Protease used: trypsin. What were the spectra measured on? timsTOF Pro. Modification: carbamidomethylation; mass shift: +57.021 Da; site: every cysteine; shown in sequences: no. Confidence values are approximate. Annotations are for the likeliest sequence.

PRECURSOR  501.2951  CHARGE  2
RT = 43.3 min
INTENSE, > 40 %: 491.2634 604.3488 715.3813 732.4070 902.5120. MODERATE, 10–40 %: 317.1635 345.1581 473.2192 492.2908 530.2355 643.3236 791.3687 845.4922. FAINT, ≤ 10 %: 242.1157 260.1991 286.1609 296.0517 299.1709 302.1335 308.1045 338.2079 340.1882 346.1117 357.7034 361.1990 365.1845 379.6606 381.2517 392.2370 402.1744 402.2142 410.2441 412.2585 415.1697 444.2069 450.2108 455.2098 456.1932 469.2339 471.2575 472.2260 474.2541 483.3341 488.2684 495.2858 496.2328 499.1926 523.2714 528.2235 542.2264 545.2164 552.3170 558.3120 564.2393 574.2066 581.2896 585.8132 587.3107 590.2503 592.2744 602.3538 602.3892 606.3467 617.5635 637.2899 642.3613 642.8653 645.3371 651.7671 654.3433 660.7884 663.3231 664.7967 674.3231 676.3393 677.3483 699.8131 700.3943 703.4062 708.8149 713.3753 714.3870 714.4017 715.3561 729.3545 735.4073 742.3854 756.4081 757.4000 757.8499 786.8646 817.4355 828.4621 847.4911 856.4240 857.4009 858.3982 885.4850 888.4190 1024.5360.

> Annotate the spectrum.
260.1991: y2, 299.1709: int(GLQ), 345.1581: int(ICA), 412.2585: int(GLQI), 473.2192: int(QICA), 491.2634: y4, 492.2908: precursor-H2O(2+), 604.3488: y5, 714.4017: a7, 715.3813: y6-NH3, 732.4070: y6, 742.3854: b7, 828.4621: y7-NH3, 845.4922: y7, 885.4850: y8-NH3, 902.5120: y8

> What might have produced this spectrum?
VGLQICAIK, 99%